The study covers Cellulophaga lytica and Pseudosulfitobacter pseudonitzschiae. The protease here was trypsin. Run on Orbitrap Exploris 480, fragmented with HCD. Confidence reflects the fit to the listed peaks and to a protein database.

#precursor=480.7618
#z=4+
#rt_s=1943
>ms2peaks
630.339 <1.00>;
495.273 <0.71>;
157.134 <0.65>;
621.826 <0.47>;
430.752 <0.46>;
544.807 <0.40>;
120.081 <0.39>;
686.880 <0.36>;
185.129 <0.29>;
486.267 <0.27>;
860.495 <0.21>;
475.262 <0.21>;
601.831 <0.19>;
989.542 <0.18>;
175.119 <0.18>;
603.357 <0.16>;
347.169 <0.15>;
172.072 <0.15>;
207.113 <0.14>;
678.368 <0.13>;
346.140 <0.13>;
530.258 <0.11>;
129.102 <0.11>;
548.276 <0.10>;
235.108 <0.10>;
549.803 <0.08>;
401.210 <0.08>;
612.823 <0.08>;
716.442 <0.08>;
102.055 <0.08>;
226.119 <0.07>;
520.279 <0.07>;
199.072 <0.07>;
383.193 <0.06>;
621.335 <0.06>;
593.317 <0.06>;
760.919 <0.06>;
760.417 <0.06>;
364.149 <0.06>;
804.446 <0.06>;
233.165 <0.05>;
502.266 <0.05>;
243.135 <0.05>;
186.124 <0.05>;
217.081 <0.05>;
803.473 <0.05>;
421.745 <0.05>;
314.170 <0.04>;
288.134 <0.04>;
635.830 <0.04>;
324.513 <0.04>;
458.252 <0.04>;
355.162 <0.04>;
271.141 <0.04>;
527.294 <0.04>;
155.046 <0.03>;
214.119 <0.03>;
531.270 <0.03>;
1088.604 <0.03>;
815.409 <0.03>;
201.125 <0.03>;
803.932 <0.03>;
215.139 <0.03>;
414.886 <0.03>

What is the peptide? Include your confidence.
1. ALESFLGNVEGSLKKGDR | near certain, 99%

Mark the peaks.
102.055 = Imm-E, 120.081 = Imm-F, 157.134 = a2, 172.072 = int(GN), 175.119 = y1, 185.129 = b2, 186.124 = int(KG), 199.072 = int(ES-H2O), 201.125 = int(SL), 207.113 = int(SF-CO), 214.119 = int(NV), 215.139 = int(LE-CO), 217.081 = int(ES), 235.108 = int(SF), 243.135 = int(LE), 271.141 = int(GNV), 314.170 = b3, 346.140 = int(ESF-H2O), 347.169 = y3, 364.149 = int(ESF), 383.193 = b4-H2O, 421.745 = y8-H2O 2+, 430.752 = y8 2+, 458.252 = y13 3+, 475.262 = y4, 486.267 = y9-H2O 2+, 495.273 = y9 2+, 520.279 = a5, 530.258 = b5-H2O, 544.807 = y10 2+, 548.276 = b5, 593.317 = y11-NH3 2+, 601.831 = y11 2+, 603.357 = y5, 621.335 = y12-H2O 2+, 621.826 = y12-NH3 2+, 630.339 = y12 2+, 678.368 = y13-NH3 2+, 686.880 = y13 2+, 716.442 = y6, 760.417 = y14 2+, 760.919 = y14 2+ iso1, 803.473 = y7, 803.932 = y15 2+, 860.495 = y8, 989.542 = y9, 1088.604 = y10